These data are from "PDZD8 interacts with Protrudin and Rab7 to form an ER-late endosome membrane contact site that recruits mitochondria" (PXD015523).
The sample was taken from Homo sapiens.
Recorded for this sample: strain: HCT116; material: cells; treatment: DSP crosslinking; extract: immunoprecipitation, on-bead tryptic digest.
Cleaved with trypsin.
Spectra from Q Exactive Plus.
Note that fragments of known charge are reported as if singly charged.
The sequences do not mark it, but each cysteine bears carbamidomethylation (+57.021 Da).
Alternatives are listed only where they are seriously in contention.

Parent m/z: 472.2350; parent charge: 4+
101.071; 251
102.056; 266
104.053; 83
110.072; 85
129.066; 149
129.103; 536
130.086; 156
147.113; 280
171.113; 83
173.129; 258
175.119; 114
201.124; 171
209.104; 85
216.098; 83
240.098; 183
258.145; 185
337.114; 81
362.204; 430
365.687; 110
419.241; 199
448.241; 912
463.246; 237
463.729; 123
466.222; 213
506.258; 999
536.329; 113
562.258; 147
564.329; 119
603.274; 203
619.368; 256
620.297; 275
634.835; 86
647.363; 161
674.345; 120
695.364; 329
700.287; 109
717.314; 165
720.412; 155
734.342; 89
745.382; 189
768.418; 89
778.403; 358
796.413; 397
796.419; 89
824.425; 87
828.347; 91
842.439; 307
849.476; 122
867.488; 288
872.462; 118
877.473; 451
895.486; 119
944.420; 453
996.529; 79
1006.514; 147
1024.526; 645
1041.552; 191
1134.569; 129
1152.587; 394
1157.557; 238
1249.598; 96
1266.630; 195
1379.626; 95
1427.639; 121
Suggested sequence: AKHNLMTVEQNNGSSQK [0.99]
Monoisotopic mass: 1884.9112 Da; Mass error: -0.2 ppm; Explained intensity: 67%; Cleavages seen: 10 of 16; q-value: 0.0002; Source protein: Serine/threonine-protein kinase PRP4 homolog (PRP4K, Q13523); Protein's organism: Homo sapiens; Observed mass: 1884.911 Da
Fragment ions:
* 506.258 = y5
* 448.241 = b8++
* 1024.526 = b9
* 129.103 = y1-H2O
* 877.473 = b8-H2O
* 362.204 = y3
* 796.413 = b7
* 1152.587 = b10
* 778.403 = b7-H2O
* 695.364 = b6
* 867.488 = a8
* 147.113 = y1
* 620.297 = y6
* 102.056 = Imm-E
* 173.129 = internal TV-CO
* 101.071 = Imm-Q
* 603.274 = y6-NH3
* 1266.630 = b11
* 258.145 = y2-NH3
* 201.124 = internal TV
* 717.314 = y7-NH3
* 130.086 = y1-NH3
* 1006.514 = b9-H2O
* 1134.569 = b10-H2O
* 564.329 = b5
* 895.486 = b8
* 536.329 = a5
* 1249.598 = b11-NH3
* 768.418 = a7
* 734.342 = y7
* 110.072 = Imm-H
* 216.098 = internal SQ
* 104.053 = Imm-M
* 996.529 = a9